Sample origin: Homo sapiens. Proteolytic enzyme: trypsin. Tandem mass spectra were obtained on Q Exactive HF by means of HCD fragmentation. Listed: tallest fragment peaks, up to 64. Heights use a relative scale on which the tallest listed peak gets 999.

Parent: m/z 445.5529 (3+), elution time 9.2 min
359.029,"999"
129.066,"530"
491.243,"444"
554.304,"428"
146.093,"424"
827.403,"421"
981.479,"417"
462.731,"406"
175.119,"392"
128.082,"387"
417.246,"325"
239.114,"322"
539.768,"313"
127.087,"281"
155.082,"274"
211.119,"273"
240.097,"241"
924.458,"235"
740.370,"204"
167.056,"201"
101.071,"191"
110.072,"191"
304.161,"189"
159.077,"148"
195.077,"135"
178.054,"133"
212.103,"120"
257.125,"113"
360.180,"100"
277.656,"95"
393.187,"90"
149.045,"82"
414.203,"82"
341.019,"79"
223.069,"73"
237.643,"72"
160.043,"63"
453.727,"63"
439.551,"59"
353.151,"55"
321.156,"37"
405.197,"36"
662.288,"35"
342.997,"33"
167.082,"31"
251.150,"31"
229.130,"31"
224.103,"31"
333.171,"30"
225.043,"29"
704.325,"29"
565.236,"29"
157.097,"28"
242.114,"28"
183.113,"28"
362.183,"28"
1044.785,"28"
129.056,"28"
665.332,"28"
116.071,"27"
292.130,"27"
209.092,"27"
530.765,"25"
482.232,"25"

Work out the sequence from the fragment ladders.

The neutral mass of the precursor (m/z 445.5529, 3+) is 1333.637 Da.

y ions read from the C-terminal end; the starting point is water plus a proton (19.018):
y1 175.119: +156.101 = R
y2 304.161: +129.042 = E
y3 417.246: +113.085 = L/I
y4 554.304: +137.058 = H
y5 740.370: +186.066 = E(+57.02)
y6 827.403: +87.033 = S
y7 924.458: +97.055 = P
y8 981.479: +57.021 = G
Spacing between the final y ion and MH+: 353.17 = a stretch of undetermined residues

These steps get as far as {353.17}GPSE(+57.02)HLER, leaving the gaps open. Leu and Ile weigh the same, so both are written L.

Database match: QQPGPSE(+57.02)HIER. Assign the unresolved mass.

353.17 = QQP (calculated 353.170)
Peptide mass: 1333.637 Da (calculated).

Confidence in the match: fairly confident
Ion assignments: 101.071 is a1, 110.072 is immonium H, 127.087 is internal PG-CO, 155.082 is internal PG, 175.119 is y1, 224.103 is internal GPS-H2O, 229.130 is a2, 239.114 is b2-H2O, 240.097 is b2-NH3, 242.114 is internal GPS, 251.150 is internal HI, 257.125 is b2, 277.656 is y4^2, 304.161 is y2, 360.180 is y9^3, 393.187 is b4-H2O, 405.197 is y6-H2O^2, 414.203 is y6^2, 417.246 is y3, 439.551 is prec-H2O^3, 453.727 is y7-H2O^2, 462.731 is y7^2, 482.232 is y8-H2O^2, 491.243 is y8^2, 530.765 is y9-H2O^2, 539.768 is y9^2, 554.304 is y4, 662.288 is internal PGPSE(+57.02)H, 740.370 is y5, 827.403 is y6, 924.458 is y7, 981.479 is y8